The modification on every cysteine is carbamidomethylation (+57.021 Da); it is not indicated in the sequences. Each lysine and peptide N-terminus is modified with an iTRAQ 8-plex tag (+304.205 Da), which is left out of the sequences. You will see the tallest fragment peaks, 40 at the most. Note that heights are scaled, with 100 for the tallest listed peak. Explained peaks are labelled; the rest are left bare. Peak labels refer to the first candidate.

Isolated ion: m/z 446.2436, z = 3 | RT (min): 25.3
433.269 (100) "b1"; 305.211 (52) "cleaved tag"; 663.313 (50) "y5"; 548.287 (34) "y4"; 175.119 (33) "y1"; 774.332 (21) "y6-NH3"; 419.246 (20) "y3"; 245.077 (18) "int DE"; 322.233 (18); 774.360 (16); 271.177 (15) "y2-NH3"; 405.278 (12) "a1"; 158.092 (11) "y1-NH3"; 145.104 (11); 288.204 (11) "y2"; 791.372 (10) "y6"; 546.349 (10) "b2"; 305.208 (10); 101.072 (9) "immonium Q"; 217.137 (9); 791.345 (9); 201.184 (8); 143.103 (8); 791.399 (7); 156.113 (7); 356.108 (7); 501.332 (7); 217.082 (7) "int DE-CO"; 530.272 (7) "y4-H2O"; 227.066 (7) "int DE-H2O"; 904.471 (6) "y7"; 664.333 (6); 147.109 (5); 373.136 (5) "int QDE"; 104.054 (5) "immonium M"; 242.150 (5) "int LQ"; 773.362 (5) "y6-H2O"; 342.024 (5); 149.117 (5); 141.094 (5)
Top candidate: QLQDEMLR
How sure: high
Not ruled out: none
Mods: only the fixed ones; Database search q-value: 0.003; Protein: Lamin A/C (LMNA, A0ABI7X951); Protein positions: 182-189; Taxon: Felis catus; Neutral mass: 1335.709 Da; Residues whose order the peaks leave open: none

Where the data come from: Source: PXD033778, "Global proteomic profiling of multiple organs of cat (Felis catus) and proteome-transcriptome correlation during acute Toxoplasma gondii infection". Species of origin: Felis catus. Sample details: time: 7 days post-infection. The proteins were cleaved with trypsin. The instrument used was TripleTOF 5600.